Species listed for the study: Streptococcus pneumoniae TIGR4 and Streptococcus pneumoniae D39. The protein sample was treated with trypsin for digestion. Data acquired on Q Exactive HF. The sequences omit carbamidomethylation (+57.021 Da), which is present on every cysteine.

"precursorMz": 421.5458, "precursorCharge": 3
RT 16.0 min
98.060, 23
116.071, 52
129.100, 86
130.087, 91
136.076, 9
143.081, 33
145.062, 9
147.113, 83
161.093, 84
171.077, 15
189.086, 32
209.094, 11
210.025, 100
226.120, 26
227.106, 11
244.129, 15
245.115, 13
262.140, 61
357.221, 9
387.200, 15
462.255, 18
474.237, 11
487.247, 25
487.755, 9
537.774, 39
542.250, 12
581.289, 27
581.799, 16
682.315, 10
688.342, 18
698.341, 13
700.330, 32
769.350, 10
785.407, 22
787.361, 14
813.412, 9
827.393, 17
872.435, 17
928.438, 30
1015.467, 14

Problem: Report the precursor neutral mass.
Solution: That works out to 1261.616 Da: (m/z − 1.00728) × 3.

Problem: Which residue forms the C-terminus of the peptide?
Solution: K = lysine.

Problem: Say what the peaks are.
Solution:
147.113	y1 +K
262.140	y2 +D
462.255	y4 +SL
487.247	y8^2+
537.774	y9^2+ +T
581.289	y10^2+ +S
189.086	b2 +TS
130.087	y1-NH3
244.129	y2-H2O
245.115	y2-NH3
171.077	b2-H2O
161.093	a2
387.200	TER internal

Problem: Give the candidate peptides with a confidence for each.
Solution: TSTERPESLDK, 0.99